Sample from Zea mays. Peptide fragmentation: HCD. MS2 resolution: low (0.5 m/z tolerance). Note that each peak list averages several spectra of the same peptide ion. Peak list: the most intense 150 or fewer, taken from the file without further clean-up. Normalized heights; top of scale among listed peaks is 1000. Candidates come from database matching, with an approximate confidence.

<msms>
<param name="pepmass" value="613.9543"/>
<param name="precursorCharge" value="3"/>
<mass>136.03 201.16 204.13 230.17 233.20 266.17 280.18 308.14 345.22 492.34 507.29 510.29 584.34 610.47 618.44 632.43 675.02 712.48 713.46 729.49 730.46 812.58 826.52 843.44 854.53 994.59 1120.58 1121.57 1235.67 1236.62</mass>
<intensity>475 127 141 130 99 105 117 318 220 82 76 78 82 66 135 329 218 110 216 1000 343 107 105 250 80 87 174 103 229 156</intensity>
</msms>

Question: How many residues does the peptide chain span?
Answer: 15 amino acid residues.

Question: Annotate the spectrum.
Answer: 729.49 y6; 136.03 immonium Y; 730.46 y6 iso1; 632.43 y5; 308.14 b2; 843.44 y7; 1235.67 y10; 675.02 y11++; 1120.58 y9; 1236.62 y10 iso1; 618.44 y10++; 280.18 a2; 712.48 y6-NH3; 826.52 y7-NH3; 1121.57 y9 iso1; 492.34 b4

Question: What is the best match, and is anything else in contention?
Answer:
1. FC[Carbamidomethyl]ALLDNYNPHQGYK (0.99)

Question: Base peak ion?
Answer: m/z 729.49 = y6; the last 6 residues (PHQGYK), charge 1+.

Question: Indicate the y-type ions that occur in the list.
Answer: y5, y6, y7, y9, y10 and y11.

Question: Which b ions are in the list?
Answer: b2 and b4.